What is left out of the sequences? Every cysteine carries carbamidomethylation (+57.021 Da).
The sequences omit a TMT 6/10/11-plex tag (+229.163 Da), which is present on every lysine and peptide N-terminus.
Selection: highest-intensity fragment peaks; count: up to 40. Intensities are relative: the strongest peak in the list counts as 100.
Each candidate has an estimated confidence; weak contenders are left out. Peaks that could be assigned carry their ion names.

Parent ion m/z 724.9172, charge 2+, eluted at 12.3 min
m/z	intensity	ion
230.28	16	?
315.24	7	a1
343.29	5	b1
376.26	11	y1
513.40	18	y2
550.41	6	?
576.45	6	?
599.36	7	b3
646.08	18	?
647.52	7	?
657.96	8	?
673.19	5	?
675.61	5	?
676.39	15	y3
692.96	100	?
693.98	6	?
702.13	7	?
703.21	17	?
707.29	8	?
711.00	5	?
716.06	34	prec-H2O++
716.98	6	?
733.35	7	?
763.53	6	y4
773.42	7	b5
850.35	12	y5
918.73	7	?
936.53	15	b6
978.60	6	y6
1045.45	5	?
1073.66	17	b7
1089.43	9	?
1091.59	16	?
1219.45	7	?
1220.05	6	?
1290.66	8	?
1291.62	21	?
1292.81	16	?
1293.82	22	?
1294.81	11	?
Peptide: LQQSSYHK
Confidence: secure
Modified residues: only the fixed ones | Formula: C59[13C]8H107N15[15N]2O18 | Mass error: +0.6 ppm | Explained intensity: 31% | Bonds covered: 7 of 7 | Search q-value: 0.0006

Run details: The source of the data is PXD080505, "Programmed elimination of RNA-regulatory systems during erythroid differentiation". Species in the dataset: Homo sapiens and Mus musculus. Recorded for this sample: material: sorted blood reticulocytes; method: TMT multiplexed, SPS-MS3 with FAIMS; fraction: BPRP fraction 10. Digestion protease: trypsin. For these spectra the fragmentation method was CID. Expect fragment mass errors of up to 0.5 m/z.